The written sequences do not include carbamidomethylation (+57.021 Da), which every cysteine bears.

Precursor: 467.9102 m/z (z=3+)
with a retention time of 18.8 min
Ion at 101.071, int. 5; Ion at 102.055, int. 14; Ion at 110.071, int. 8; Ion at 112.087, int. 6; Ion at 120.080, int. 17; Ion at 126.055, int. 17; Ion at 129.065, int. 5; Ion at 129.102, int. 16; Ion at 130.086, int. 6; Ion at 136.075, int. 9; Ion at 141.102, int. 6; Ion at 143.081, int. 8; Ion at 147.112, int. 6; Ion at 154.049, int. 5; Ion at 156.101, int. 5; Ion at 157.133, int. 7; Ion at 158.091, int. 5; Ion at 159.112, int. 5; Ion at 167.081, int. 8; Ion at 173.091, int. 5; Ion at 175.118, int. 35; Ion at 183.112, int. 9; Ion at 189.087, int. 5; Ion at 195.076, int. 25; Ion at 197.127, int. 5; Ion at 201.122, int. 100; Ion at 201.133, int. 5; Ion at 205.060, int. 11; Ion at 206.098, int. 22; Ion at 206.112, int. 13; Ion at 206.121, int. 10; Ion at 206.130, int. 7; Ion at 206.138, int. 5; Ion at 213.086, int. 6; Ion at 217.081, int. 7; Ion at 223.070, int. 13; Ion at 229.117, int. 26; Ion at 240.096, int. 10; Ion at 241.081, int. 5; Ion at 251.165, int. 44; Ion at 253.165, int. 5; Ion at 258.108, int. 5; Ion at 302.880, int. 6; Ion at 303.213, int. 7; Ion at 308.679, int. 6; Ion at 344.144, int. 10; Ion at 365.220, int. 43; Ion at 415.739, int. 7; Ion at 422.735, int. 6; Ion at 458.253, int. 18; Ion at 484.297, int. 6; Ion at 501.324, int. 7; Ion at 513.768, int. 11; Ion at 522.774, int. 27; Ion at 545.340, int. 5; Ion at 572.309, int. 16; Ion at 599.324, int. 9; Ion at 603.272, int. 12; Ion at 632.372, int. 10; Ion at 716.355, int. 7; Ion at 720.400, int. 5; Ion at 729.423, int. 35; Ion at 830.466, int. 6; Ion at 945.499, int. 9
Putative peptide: DLDLDTPSIEKR [secure]
Mods: none
Elemental formula: C59H100N16O23
Mass error: -4.2 ppm
Share of listed intensity explained: 34%
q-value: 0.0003
Protein match: Ryanodine receptor 2 (Ryr2, E9Q401)
Position in protein: 2908-2919
Order taken from the database: D1-L2, I9-E10
Labelled peaks:
201.122	a2
175.118	y1
729.423	y6
229.117	b2
102.055	Imm-E
344.144	b3
632.372	y5
945.499	y8
415.739	y7++
303.213	y2
112.087	Imm-R-NH3
830.466	y7
545.340	y4
158.091	y1-NH3

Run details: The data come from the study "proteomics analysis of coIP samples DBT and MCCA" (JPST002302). The sample was prepared from Mus musculus. Protease used: trypsin. Data were collected with HCD fragmentation on Q Exactive.